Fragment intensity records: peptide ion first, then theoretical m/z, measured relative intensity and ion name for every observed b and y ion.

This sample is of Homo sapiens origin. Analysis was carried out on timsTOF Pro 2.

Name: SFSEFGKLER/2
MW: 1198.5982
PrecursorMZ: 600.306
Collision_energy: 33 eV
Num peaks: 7
322.140 82 b3
417.246 55 y3
545.341 22 y4
602.362 67 y5
749.430 100 y6
878.473 36 y7
965.505 89 y8

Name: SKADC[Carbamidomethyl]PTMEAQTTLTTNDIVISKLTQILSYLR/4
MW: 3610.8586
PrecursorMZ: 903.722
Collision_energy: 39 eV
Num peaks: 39
330.145 33 b6++
402.198 66 b4
446.189 30 b8++
510.710 83 b9++
538.298 14 y4
546.228 86 b10++
562.229 64 b5
610.258 45 b11++
617.880 72 y10++
651.382 31 y5
659.282 39 b6
660.782 33 b12++
711.305 16 b13++
717.938 57 y12++
764.466 52 y6
767.472 30 y13++
818.371 100 b15++
881.527 71 y15++
891.370 12 b8
892.525 12 y7
938.549 46 y16++
989.073 65 y17++
993.573 30 y8
1020.412 46 b9
1039.596 70 y18++
1091.450 30 b10
1096.138 12 y19++
1106.657 13 y9
1146.662 14 y20++
1197.186 29 y21++
1219.508 31 b11
1261.215 58 y22++
1310.154 81 b24++
1321.784 14 y11
1360.678 86 b25++
1361.255 13 y24++
1434.868 14 y12
1533.936 13 y13
1635.735 14 b15

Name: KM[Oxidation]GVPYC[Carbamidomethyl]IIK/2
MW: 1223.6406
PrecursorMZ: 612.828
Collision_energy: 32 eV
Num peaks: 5
432.228 60 b4
533.312 47 y4
692.344 28 b6
793.428 23 y6
949.518 100 y8

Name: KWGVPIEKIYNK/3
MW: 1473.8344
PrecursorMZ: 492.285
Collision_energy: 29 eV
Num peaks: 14
315.182 41 b2
405.729 100 b7++
424.219 73 y3
454.266 75 y7++
471.271 52 b4
502.792 33 y8++
537.303 60 y4
552.327 54 y9++
568.324 37 b5
665.398 12 y5
794.441 48 y6
810.451 42 b7
907.525 54 y7
1004.578 30 y8

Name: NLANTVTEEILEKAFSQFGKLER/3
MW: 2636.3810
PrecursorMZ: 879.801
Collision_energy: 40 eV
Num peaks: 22
228.134 100 b2
299.171 38 b3
417.246 18 y3
602.362 32 y5
720.386 10 y12++
728.388 36 b13++
749.430 8 y6
776.928 26 y13++
964.521 21 y8
1013.036 31 y17++
1062.570 42 y18++
1085.547 40 b10
1111.079 76 b20++
1111.589 22 y9
1113.094 8 y19++
1170.116 75 y20++
1182.627 9 y10
1198.631 19 b11
1205.634 29 y21++
1327.674 21 b12
1439.764 26 y12
1552.848 17 y13

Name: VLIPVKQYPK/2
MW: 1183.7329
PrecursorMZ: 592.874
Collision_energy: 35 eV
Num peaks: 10
213.160 17 b2
407.229 92 y3
423.297 34 b4
535.287 47 y4
663.382 56 y5
762.451 17 y6
778.519 20 b7
859.504 100 y7
941.582 19 b8
972.588 8 y8

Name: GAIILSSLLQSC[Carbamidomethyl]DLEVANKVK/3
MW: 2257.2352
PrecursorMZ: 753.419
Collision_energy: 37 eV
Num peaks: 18
374.276 92 y3
468.318 25 b5
488.319 23 y4
559.356 94 y5
642.382 38 b7
658.425 94 y6
752.395 19 y13++
787.467 62 y7
808.937 85 y14++
852.453 100 y15++
868.550 21 b9
895.969 40 y16++
900.551 21 y8
952.512 72 y17++
1015.578 19 y9
1056.572 21 b20++
1175.609 19 y10
1390.699 43 y12

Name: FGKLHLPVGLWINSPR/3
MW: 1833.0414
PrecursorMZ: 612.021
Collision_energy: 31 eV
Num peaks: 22
272.172 19 y2
292.171 47 b5++
348.713 30 b6++
359.204 25 y3
386.709 24 y6++
446.276 20 b4
446.774 22 b8++
473.247 50 y4
475.285 82 b9++
531.827 38 b10++
569.822 10 y10++
583.335 53 b5
586.331 100 y5
626.364 35 y11++
696.419 37 b6
772.410 61 y6
885.494 46 y7
942.516 50 y8
949.562 10 b9
1041.584 54 y9
1062.646 61 b10
1138.637 12 y10

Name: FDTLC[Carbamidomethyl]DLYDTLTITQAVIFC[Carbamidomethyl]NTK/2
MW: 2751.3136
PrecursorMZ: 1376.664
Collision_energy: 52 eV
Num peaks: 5
364.150 100 b3
522.234 41 y4
669.302 41 y5
881.455 54 y7
1181.598 67 y10